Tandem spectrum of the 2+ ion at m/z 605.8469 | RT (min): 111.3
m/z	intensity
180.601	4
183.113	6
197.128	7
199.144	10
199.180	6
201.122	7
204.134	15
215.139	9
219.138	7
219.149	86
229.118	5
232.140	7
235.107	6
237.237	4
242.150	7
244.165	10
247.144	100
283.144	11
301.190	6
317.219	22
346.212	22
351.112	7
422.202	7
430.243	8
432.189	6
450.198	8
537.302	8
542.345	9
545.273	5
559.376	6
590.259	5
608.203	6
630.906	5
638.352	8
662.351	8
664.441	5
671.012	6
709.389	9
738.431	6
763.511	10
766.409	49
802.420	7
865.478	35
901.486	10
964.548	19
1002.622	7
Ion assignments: 247.144 -> b2 | 219.149 -> a2 | 766.409 -> y8 | 865.478 -> y9 | 346.212 -> b3 | 317.219 -> y3 | 964.548 -> y10 | 204.134 -> y2 | 199.144 -> VV internal | 709.389 -> y7 | 537.302 -> y5 | 638.352 -> y6
Proposed peptide: VFVVGATGYIGK
Confidence: firm
Error: +2.9 ppm | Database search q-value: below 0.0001 | Protein: Divinyl chlorophyllide a 8-vinyl-reductase, chloroplastic (CT1063, Q8KDI7) | Taxon: Chlorobaculum tepidum

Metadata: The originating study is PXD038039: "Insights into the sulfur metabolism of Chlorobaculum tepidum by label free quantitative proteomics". Organism: Chlorobaculum tepidum TLS. Sample details: material: whole cell lysate; time: 20 hours post incubation. Digestion of the proteins employed trypsin. The fragmentation method was HCD.